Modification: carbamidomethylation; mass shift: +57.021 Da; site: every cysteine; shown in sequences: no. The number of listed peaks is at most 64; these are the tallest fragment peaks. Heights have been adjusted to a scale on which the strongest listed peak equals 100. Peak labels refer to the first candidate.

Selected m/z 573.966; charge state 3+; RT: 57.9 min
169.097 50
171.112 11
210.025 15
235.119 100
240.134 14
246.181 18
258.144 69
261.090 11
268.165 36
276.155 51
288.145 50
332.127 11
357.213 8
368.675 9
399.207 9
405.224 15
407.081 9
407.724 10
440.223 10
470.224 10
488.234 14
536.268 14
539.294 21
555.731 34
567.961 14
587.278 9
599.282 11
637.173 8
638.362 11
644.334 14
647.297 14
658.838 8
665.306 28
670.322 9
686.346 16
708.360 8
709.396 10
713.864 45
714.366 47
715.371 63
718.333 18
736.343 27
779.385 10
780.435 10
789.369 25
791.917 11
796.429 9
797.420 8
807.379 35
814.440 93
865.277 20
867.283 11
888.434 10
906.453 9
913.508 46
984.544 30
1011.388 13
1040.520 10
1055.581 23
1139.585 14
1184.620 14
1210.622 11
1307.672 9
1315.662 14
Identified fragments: b2 (235.119), y7 (814.440), y2-H2O (258.144), y6 (715.371), y2 (276.155), int(PA) (169.097), b3-H2O (288.145), b14-H2O++ M+1 (714.366), y8 (913.508), b14-H2O++ (713.864), int(PAV) (268.165), b8 (807.379), y9 (984.544), b6 (665.306), b7 (736.343), b8-H2O (789.369), y10 (1055.581), b7-H2O (718.333), b4 (405.224), y11 (1184.620), p-H2O+++ (567.961), y4 (488.234), y12 (1315.662), b5 (536.268), b6-H2O (647.297), y5 (644.334), y15++ (791.917), int(AV) (171.112), int(ME) (261.090), int(PAVMEA) (599.282), int(MEA) (332.127), y7++ (407.724), b9-H2O (888.434), int(ARPD) (440.223), a8 (779.385), y4-H2O (470.224), b9 (906.453), b7++ (368.675), y7-H2O (796.429), y7-NH3++ (399.207), y7-NH3 (797.420)
First choice: HPAVMEAAVVARPDEK, 99%
Formula: C74H122N22O23S
Calculated monoisotopic mass: 1718.8774 Da
Explained intensity: 79%
Backbone bonds with an ion: 12 of 15
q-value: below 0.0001
Observed mass: 1718.876 Da
Residues whose order the peaks leave open: A3-V4, P13-D14, E15-K16

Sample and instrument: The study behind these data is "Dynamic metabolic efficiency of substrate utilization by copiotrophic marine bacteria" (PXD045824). Species listed for the study: Alteromonas macleodii and Ruegeria pomeroyi DSS-3. Recorded for this sample: strain: DSS-3; material: cells; medium: acetate. Proteins were subjected to digestion with trypsin. Recorded on Orbitrap Fusion.